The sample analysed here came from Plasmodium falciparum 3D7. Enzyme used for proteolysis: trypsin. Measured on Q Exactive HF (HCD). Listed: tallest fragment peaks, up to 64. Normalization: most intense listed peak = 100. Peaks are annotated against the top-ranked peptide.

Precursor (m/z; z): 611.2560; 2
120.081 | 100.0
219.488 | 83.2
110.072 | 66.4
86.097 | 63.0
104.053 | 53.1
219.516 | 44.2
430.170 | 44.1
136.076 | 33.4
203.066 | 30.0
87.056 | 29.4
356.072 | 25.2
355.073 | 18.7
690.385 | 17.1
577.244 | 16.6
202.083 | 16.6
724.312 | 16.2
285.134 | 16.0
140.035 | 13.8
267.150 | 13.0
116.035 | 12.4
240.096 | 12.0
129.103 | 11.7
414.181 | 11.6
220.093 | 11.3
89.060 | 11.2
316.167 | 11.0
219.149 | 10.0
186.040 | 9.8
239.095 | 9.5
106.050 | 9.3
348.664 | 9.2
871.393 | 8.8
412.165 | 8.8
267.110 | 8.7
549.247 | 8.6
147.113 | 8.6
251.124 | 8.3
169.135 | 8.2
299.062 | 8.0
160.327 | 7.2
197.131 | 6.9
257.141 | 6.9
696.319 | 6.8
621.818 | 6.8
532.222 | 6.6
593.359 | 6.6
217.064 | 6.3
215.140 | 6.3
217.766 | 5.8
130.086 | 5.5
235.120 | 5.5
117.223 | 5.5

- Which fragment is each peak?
  87.056 Imm-N | 104.053 Imm-M | 106.050 y(1) | 110.072 Imm-H | 120.081 Imm-F | 136.076 Imm-Y | 202.083 y(2)-H2O | 203.066 y(2)-NH3 | 220.093 y(2) | 257.141 internal HF-CO | 267.110 internal EH | 285.134 internal HF | 412.165 b(3)-H2O | 414.181 internal EHF | 430.170 b(3) | 549.247 a(4) | 577.244 b(4) | 696.319 a(5) | 724.312 b(5)

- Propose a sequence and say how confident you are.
  YEHFFFMNS 99%

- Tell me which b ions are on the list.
  b3, b4 and b5.

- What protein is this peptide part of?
  Serine/threonine protein kinase VPS15, putative (PF3D7_0823000, Q8IB64), residues 37 to 45.